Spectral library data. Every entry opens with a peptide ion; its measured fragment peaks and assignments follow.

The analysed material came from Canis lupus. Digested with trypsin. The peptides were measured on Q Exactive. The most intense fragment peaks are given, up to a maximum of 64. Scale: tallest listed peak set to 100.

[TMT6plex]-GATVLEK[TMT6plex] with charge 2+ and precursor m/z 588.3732
MZ=102.055|INT=4 imm E
MZ=110.071|INT=17
MZ=112.087|INT=5
MZ=116.071|INT=4
MZ=120.081|INT=3
MZ=133.043|INT=3
MZ=136.076|INT=15
MZ=158.093|INT=5
MZ=173.128|INT=3
MZ=173.149|INT=7
MZ=175.119|INT=21
MZ=175.156|INT=5
MZ=186.153|INT=6
MZ=188.160|INT=9
MZ=201.123|INT=4
MZ=212.103|INT=3
MZ=229.167|INT=3
MZ=230.170|INT=100 tag ion
MZ=248.180|INT=25
MZ=273.212|INT=9
MZ=287.191|INT=8 b1
MZ=288.203|INT=8
MZ=301.208|INT=14
MZ=330.236|INT=7 a2
MZ=344.249|INT=4
MZ=358.229|INT=11 b2
MZ=372.245|INT=7
MZ=376.275|INT=27 y1
MZ=393.233|INT=3
MZ=431.284|INT=3 a3
MZ=441.267|INT=3 b3-18
MZ=459.277|INT=16 b3
MZ=473.329|INT=12
MZ=475.269|INT=3
MZ=480.262|INT=5
MZ=504.277|INT=4
MZ=505.321|INT=10 y2
MZ=530.350|INT=21 a4
MZ=532.275|INT=10
MZ=533.267|INT=5
MZ=558.344|INT=18 b4
MZ=566.361|INT=4
MZ=579.370|INT=4 prec-18^2
MZ=593.346|INT=5
MZ=602.369|INT=7
MZ=617.361|INT=3
MZ=618.404|INT=13 y3
MZ=643.434|INT=7 a5
MZ=645.356|INT=6
MZ=646.347|INT=3
MZ=671.427|INT=11 b5
MZ=702.381|INT=7
MZ=717.475|INT=5 y4
MZ=756.412|INT=3
MZ=800.470|INT=10 b6
MZ=803.462|INT=3
MZ=818.506|INT=8
MZ=874.502|INT=5
MZ=875.492|INT=3
MZ=945.560|INT=3
MZ=946.572|INT=8
MZ=1016.573|INT=4
MZ=1017.615|INT=14
MZ=1018.617|INT=31
Conf.: firm, 99%

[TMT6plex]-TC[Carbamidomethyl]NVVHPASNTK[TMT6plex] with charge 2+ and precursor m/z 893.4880
MZ=102.841|INT=7
MZ=110.071|INT=24 imm H
MZ=138.055|INT=16
MZ=151.237|INT=7
MZ=175.157|INT=10
MZ=230.170|INT=68 tag ion
MZ=235.120|INT=11 int HP
MZ=272.173|INT=10
MZ=376.275|INT=11 y1
MZ=406.364|INT=7
MZ=477.327|INT=11 y2
MZ=591.372|INT=14 y3
MZ=605.291|INT=33 b3
MZ=676.367|INT=34 a4
MZ=678.405|INT=17 y4
MZ=704.361|INT=62 b4
MZ=749.430|INT=12 y5
MZ=775.434|INT=12 a5
MZ=803.430|INT=69 b5
MZ=846.489|INT=100 y6
MZ=884.976|INT=21 prec-17^2
MZ=940.486|INT=48 b6
MZ=965.548|INT=14 y7-18
MZ=983.548|INT=32 y7
MZ=1082.607|INT=13 y8
MZ=1628.859|INT=12
MZ=1629.813|INT=17
Conf.: firm, 99%

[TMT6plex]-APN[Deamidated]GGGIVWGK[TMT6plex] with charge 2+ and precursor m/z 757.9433
MZ=101.071|INT=3
MZ=102.055|INT=3
MZ=110.071|INT=16
MZ=120.081|INT=11
MZ=133.043|INT=3
MZ=136.076|INT=9
MZ=155.081|INT=2
MZ=159.092|INT=4 imm W
MZ=173.149|INT=7
MZ=175.119|INT=9
MZ=175.156|INT=4
MZ=176.159|INT=6
MZ=183.149|INT=2
MZ=186.152|INT=5
MZ=188.159|INT=4
MZ=213.087|INT=3 int PN[Deamidated]
MZ=229.167|INT=3
MZ=230.170|INT=100 tag ion
MZ=248.180|INT=16
MZ=273.212|INT=30 a1
MZ=301.207|INT=49 b1
MZ=317.202|INT=2
MZ=376.275|INT=23 y1
MZ=384.152|INT=3 int PN[Deamidated]GGG
MZ=398.260|INT=2 b2
MZ=416.272|INT=5 y5^2
MZ=427.221|INT=3
MZ=433.297|INT=20 y2
MZ=441.302|INT=3
MZ=469.240|INT=7
MZ=473.328|INT=10
MZ=497.234|INT=6 int PN[Deamidated]GGGI
MZ=504.335|INT=3
MZ=505.330|INT=2
MZ=513.286|INT=45 b3
MZ=568.307|INT=3
MZ=570.383|INT=4
MZ=586.333|INT=2
MZ=596.301|INT=6
MZ=607.840|INT=17 y10^2
MZ=619.376|INT=23 y3
MZ=684.352|INT=3 b6
MZ=718.449|INT=11 y4
MZ=720.923|INT=5
MZ=734.410|INT=3
MZ=734.925|INT=24
MZ=748.953|INT=4
MZ=769.439|INT=3 a7
MZ=797.434|INT=5 b7
MZ=845.449|INT=2
MZ=896.501|INT=6 b8
MZ=1002.593|INT=31 y8
MZ=1057.539|INT=2
MZ=1082.581|INT=3 b9
MZ=1117.625|INT=6 y9
MZ=1214.675|INT=18 y10
MZ=1285.702|INT=2
MZ=1311.716|INT=3
MZ=1312.705|INT=3
MZ=1313.713|INT=3
MZ=1314.730|INT=4
MZ=1356.716|INT=3
MZ=1357.746|INT=10
MZ=1360.754|INT=7
Conf.: firm, 99%

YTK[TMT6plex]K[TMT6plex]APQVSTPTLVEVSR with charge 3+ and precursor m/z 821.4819
MZ=110.071|INT=100
MZ=112.087|INT=7 imm R-17
MZ=116.070|INT=5
MZ=155.126|INT=6
MZ=158.092|INT=8 y1-17
MZ=173.150|INT=5
MZ=175.119|INT=59 y1
MZ=226.119|INT=7
MZ=230.170|INT=58 tag ion
MZ=245.126|INT=6 y2-17
MZ=248.180|INT=9
MZ=290.146|INT=43
MZ=361.220|INT=13 y3
MZ=376.275|INT=7
MZ=400.230|INT=14
MZ=450.155|INT=16
MZ=476.326|INT=5
MZ=478.150|INT=17
MZ=490.261|INT=5 y4
MZ=490.324|INT=12 b4^2
MZ=511.842|INT=18
MZ=525.839|INT=35 b5^2
MZ=535.175|INT=12
MZ=535.268|INT=12
MZ=571.370|INT=5
MZ=598.814|INT=5
MZ=624.393|INT=10
MZ=624.902|INT=5
MZ=636.243|INT=10
MZ=638.394|INT=25 b7^2
MZ=650.198|INT=45
MZ=650.779|INT=6
MZ=673.933|INT=8
MZ=687.929|INT=18 b8^2
MZ=731.442|INT=9 b9^2
MZ=735.291|INT=5
MZ=763.286|INT=16
MZ=764.277|INT=7
MZ=765.284|INT=19
MZ=781.968|INT=11 b10^2
MZ=806.809|INT=8
MZ=815.494|INT=7
MZ=815.819|INT=19 prec-17^3
MZ=876.377|INT=6
MZ=878.368|INT=18
MZ=881.027|INT=5 b12^2
MZ=900.518|INT=23 y8
MZ=938.068|INT=5
MZ=972.519|INT=11
MZ=991.452|INT=14
MZ=1001.571|INT=7 y9
MZ=1051.649|INT=5
MZ=1052.126|INT=6
MZ=1088.598|INT=21 y10
MZ=1106.467|INT=6
MZ=1107.484|INT=5
MZ=1153.167|INT=15
MZ=1154.665|INT=38
MZ=1163.503|INT=16
MZ=1187.661|INT=11 y11
MZ=1264.514|INT=9
MZ=1265.517|INT=10
MZ=1412.775|INT=26 y13
MZ=1483.814|INT=6 y14
Conf.: firm, 99%